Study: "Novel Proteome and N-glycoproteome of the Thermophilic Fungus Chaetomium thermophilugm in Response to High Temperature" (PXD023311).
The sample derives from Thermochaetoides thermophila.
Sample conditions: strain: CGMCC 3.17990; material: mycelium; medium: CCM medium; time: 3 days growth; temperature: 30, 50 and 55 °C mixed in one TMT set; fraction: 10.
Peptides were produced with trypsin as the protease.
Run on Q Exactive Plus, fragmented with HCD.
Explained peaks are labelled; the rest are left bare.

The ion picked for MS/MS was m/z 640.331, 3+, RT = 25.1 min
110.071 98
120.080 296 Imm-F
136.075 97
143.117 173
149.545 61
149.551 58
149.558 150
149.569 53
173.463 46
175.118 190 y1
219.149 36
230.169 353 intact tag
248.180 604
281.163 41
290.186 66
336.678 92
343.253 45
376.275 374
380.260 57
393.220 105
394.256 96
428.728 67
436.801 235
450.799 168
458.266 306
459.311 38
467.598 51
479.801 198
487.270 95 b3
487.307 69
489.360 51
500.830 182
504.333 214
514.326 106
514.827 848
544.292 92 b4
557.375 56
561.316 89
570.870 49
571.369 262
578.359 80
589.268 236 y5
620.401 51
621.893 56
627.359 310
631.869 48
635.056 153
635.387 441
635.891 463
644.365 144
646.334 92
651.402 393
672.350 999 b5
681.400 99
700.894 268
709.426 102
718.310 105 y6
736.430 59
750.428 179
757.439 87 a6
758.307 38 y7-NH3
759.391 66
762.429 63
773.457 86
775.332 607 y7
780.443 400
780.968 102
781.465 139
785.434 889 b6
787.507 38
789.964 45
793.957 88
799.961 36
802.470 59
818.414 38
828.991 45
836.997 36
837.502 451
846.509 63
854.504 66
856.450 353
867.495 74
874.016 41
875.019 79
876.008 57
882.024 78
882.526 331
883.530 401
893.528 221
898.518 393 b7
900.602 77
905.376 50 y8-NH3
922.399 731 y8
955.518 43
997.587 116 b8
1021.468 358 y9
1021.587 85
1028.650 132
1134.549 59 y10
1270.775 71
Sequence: (tmt)-EGAGQLLVFGEGNNER
Conf.: confident, 99%
Mods: a TMT 6/10/11-plex tag on the N-terminus
Chemical formula: C79[13C]4H132N23[15N]O28
Explained intensity: 32%
Cleavages seen: 10 of 15
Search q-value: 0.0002
Measured neutral mass: 1917.971 Da